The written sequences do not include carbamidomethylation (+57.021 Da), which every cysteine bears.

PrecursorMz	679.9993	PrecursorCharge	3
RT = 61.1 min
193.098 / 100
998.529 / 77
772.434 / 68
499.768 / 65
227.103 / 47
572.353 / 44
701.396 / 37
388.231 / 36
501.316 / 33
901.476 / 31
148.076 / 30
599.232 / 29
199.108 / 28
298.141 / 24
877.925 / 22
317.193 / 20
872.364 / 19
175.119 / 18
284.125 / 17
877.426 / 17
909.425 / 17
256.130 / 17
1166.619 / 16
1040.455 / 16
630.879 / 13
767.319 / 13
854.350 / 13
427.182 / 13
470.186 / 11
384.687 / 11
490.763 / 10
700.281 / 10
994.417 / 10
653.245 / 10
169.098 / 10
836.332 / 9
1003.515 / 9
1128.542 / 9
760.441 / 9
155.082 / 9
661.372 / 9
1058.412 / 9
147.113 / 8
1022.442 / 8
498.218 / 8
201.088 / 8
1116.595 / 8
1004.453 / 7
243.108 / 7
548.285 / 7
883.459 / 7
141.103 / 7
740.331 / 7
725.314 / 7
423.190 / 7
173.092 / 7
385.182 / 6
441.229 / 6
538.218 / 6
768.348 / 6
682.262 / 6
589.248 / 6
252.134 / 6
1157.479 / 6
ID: ATTPADGEEPAPEAEALAAAR (near certain, 99%)
Formula: C85H136N24O34; Calculated monoisotopic mass: 2036.9651 Da; Matched intensity: 65%; Backbone bonds with an ion: 11 of 20; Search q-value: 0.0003; Protein's organism: Homo sapiens; Order not fixed by the main ion series: A1-T2, T3-E9, P10-A11
Identified fragments: y10 at 998.529, y8 at 772.434, y10++ at 499.768, int. EP at 227.103, y6 at 572.353, y7 at 701.396, y4 at 388.231, y5 at 501.316, y9 at 901.476, int. PADGEE at 599.232, int. TP at 199.108, int. EPA at 298.141, y3 at 317.193, b9 at 872.364, y1 at 175.119, int. PAD at 284.125, b3-H2O at 256.130, y12 at 1166.619, b11 at 1040.455, b9-H2O at 854.350, int. EEPA at 427.182, int. PADGE at 470.186, y10-H2O++ at 490.763, int. PA at 169.098, b2-H2O at 155.082, b11-H2O at 1022.442, int. PEAEA at 498.218, int. EA at 201.088, y9-H2O at 883.459, int. PA-CO at 141.103, b8-H2O at 725.314, b2 at 173.092

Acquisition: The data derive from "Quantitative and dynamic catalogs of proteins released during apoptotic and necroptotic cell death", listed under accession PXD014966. Sample origin: Homo sapiens. Sample conditions: time: 7 h; method: label-free. The protein sample was treated with trypsin for digestion. Fragmentation technique: HCD.